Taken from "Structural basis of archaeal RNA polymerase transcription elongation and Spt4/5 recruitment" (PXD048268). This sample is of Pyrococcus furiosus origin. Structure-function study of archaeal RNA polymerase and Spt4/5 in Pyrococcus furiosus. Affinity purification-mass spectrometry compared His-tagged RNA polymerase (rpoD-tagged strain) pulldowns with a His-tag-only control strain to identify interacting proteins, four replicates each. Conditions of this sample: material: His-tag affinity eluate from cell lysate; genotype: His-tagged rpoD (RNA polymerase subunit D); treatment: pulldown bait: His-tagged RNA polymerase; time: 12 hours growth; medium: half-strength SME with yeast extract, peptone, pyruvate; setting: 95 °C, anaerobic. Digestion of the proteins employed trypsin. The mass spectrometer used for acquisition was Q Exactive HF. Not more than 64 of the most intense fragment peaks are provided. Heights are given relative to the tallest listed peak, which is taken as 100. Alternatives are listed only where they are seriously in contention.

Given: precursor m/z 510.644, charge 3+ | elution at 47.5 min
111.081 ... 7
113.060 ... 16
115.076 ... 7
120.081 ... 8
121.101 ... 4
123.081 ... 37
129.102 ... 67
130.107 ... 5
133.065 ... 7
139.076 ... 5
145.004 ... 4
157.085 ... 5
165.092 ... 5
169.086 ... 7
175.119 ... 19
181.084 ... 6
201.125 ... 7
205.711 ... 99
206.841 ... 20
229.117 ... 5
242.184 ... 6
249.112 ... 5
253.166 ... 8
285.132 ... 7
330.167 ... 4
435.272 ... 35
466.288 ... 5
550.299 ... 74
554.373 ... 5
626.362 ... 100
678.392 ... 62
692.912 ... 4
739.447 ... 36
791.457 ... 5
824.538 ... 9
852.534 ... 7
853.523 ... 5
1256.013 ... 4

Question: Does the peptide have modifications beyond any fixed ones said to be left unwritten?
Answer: No modification to report.

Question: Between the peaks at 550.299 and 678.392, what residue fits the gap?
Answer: The gap equals 128.093 and corresponds to lysine (K), which has a residue mass of 128.095.

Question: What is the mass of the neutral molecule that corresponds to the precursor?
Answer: It is 1528.910 Da, since (m/z − 1.00728) × 3 gives that value.

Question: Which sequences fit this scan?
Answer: LRLAGDLLKDLFR (prob. 99%)

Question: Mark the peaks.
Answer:
y1: 175.119
y3: 435.272
y4: 550.299
y5: 678.392
b6: 626.362
b7: 739.447
b8: 852.534
b2-NH3: 253.166
a8: 824.538
int DL-CO: 201.125
int DL: 229.117
immonium F: 120.081